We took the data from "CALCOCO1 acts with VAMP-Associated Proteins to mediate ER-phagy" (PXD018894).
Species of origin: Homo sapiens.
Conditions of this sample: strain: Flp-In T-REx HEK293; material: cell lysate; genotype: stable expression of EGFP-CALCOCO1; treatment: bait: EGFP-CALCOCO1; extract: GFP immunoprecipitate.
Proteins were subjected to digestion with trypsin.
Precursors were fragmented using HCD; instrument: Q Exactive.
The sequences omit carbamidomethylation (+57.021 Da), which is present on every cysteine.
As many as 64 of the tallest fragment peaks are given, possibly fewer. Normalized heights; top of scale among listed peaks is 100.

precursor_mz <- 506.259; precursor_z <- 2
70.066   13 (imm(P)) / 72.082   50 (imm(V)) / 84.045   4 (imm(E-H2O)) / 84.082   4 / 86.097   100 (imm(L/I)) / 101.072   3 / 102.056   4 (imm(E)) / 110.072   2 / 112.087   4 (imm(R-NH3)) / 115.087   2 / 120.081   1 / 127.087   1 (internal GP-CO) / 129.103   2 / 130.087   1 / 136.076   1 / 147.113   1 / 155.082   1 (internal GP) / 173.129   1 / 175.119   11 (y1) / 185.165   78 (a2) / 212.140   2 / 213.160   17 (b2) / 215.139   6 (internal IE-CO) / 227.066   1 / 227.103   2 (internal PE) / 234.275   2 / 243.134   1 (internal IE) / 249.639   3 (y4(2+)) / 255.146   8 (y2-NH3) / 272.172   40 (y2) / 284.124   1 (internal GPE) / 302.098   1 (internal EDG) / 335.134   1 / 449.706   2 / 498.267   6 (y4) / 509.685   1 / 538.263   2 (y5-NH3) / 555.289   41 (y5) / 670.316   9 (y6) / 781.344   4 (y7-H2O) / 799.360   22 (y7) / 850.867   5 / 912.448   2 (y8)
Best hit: VIEDGPEPR
Match confidence: very high, 99%
Modifications: none; Chemical formula: C43H70N12O16; Theoretical neutral mass: 1010.5033 Da; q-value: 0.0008; From protein: RNA helicase aquarius (AQR, O60306); Protein positions: 607-615; Taxon: Homo sapiens; Precursor neutral mass: 1010.503 Da; Stretches of unproven order: P6-E7